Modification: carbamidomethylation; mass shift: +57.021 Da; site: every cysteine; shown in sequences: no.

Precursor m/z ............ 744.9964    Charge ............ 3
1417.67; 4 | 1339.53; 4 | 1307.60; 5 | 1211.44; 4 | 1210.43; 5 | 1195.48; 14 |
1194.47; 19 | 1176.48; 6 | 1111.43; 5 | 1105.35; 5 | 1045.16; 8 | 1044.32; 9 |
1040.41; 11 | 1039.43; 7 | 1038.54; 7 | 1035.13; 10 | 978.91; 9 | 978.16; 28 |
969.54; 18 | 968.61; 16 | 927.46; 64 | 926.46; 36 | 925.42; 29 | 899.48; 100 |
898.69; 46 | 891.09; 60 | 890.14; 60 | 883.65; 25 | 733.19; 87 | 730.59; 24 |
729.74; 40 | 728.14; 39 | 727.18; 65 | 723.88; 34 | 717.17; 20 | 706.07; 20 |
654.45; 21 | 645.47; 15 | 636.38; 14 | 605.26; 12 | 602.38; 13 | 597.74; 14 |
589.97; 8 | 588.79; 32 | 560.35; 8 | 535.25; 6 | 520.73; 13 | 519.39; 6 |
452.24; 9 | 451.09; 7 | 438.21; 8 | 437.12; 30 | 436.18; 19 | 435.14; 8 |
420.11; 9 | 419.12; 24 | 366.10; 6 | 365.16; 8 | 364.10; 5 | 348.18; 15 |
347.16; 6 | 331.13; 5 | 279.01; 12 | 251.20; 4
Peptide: AHSQQVW[+31.9898]GNWGICSNEEAK (long shot)
Peak annotations:
| m/z | ion |
|---|---|
| 347.16 | y3 |
| 419.12 | y7^2 |
| 597.74 | y10^2 |
| 1307.60 | y11 |
| 654.45 | y11^2 |
| 969.54 | y16^2 |
| 435.14 | b7^2 |
| 926.46 | b8 |
| 1040.41 | b9 |
| 520.73 | b9^2 |
| 1044.32 | b18^2 |
| 1176.48 | y10-NH3 |
| 645.47 | y11-H2O^2 |
| 535.25 | b5-NH3 |
| 1035.13 | b18-H2O^2 |
| 605.26 | b10-NH3^2 or b10-H2O^2 |

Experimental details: Sample species: Homo sapiens. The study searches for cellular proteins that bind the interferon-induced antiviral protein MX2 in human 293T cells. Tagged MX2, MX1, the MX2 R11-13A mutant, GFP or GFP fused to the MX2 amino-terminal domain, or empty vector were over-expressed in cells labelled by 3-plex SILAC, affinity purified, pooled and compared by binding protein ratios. Sample details: strain: 293T; material: cell lysate; extract: streptavidin affinity purification. Digest: trypsin. Measured on LTQ Orbitrap Velos. MS2 resolution: low (0.5 m/z tolerance).